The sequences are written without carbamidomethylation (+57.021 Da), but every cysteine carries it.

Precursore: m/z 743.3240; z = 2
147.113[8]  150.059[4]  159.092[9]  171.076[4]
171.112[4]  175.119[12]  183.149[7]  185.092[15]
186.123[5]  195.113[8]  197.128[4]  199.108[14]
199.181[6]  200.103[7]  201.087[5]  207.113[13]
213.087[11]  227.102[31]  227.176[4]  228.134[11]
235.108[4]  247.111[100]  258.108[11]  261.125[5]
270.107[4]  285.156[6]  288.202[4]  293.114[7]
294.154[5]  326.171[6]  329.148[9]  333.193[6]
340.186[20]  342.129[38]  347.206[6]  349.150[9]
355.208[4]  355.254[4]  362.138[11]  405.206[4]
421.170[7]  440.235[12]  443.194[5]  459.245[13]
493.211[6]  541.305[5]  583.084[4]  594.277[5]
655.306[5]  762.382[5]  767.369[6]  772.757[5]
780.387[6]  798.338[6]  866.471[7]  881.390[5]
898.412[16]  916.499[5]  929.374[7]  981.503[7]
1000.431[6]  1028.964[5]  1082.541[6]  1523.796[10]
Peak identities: 150.059 = y1 +M; 247.111 = y2 +P; 362.138 = y3 +D; 347.206 = b3 +KFA; 767.369 = b6 +QEY; 898.412 = b7 +M; 881.390 = b7-NH3; 329.148 = int. AQE; 342.129 = int. PED; 421.170 = int. QEY
Possible identities:
1) KFAQEYMPEDPM: 0.99
Modified residues: none
Molecular formula: C66H96N14O21S2
Theoretical neutral mass: 1484.6316 Da
Mass error: +1.3 ppm
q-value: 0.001
Organism: Madurella mycetomatis
Precursor neutral mass: 1484.633 Da
Order taken from the database: K1-A3, Q4-Y6, P8-E9

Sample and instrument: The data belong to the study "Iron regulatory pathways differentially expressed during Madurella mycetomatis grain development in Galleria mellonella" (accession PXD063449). Organism: Madurella mycetomatis. Recorded for this sample: strain: MM55; material: mycelia; treatment: iron limitation; time: 7 days; medium: iron-deplete yeast nitrogen base with glucose and glutamine, pH 6.5; extract: SDS lysate, FASP tryptic digest. Proteins were subjected to digestion with trypsin. Fragment spectra were generated by HCD and measured on Q Exactive.